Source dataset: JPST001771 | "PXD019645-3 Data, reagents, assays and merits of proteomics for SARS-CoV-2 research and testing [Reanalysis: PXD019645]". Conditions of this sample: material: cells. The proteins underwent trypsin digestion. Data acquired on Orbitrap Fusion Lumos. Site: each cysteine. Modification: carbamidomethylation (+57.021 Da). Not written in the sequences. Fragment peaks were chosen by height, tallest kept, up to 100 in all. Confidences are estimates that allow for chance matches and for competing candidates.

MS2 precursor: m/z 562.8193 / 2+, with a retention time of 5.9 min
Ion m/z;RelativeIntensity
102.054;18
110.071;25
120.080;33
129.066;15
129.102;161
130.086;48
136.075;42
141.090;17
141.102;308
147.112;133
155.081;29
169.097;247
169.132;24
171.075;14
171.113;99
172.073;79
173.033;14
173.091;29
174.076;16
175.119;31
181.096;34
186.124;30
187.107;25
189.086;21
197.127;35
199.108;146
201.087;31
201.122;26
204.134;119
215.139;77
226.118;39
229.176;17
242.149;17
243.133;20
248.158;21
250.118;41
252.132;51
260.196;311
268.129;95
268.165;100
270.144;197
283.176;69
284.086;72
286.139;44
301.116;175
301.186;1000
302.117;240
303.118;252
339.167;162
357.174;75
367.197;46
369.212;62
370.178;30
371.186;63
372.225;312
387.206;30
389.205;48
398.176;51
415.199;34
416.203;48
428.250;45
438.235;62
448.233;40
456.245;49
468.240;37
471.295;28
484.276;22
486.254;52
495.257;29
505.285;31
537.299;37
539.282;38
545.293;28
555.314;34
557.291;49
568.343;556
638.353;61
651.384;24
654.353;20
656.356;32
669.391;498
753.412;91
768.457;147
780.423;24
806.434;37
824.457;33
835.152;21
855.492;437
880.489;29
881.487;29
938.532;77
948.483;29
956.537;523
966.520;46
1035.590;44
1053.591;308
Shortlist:
* APTSVTPVAPGK (firm, 99%)
Modified residues: none
Formula: C50H85N13O16
Monoisotopic mass: 1123.6237 Da
Mass error: +0.3 ppm
Intensity explained: 74%
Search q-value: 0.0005
Annotated peaks: y1 147.112 | y2 204.134 | y3 301.186 | y4 372.225 | y5 471.295 | y6 568.343 | y7 669.391 | y8 768.457 | y9 855.492 | y9++ 428.250 | y10 956.537 | y11 1053.591 | b2 169.097 | b3 270.144 | b4 357.174 | b5 456.245 | b6 557.291 | b8 753.412 | b9 824.457 | y1-H2O 129.102 | y1-NH3 130.086 | y2-H2O 186.124 | y2-NH3 187.107 | y3-H2O 283.176 | y7-H2O 651.384 | y10-H2O 938.532 | y11-H2O 1035.590 | b3-H2O 252.132 | b4-H2O 339.167 | b5-H2O 438.235 | b6-H2O 539.282 | b9-H2O 806.434 | a2 141.102 | a3 242.149 | int. PG 155.081 | int. PV-CO 169.132 | int. TS-H2O 171.075 | int. VA 171.113 | int. PT-H2O 181.096 | int. TS 189.086 | int. PV 197.127 | int. PT 199.108 | int. VT 201.122 | int. APG 226.118 | int. PTS-H2O 268.129 | int. PVA 268.165 | int. PTS 286.139 | int. TPVA 369.212 | int. TSVT 389.205 | int. PTSVT 486.254